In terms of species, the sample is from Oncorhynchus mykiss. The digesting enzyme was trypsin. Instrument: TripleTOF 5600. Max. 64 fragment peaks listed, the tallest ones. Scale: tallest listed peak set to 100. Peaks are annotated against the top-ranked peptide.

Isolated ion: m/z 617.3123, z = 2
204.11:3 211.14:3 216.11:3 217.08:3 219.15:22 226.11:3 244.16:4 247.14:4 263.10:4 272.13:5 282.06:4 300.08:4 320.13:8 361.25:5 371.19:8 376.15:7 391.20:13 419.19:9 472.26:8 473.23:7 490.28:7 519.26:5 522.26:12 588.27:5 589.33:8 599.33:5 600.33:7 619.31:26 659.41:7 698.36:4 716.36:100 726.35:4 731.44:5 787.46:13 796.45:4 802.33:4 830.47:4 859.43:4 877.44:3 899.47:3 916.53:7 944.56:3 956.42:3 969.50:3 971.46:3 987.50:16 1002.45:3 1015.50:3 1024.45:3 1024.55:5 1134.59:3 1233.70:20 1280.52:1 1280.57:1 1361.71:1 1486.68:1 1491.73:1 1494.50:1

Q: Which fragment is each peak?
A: {"219.15": "a2", "247.14": "b2", "263.10": "internal FD", "272.13": "internal DGV", "320.13": "internal FDG", "376.15": "internal PYD", "391.20": "a4", "419.19": "b4", "522.26": "y4", "619.31": "y5", "698.36": "y6-H2O", "716.36": "y6"}

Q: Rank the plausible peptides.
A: VFDGVPPPYDK
Probability correct: 99%

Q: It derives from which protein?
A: Large ribosomal subunit protein uL13 (A0A8C7R883), residues 147 to 157; it is shared, with other genes numbering 1.

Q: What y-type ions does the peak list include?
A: y4, y5 and y6.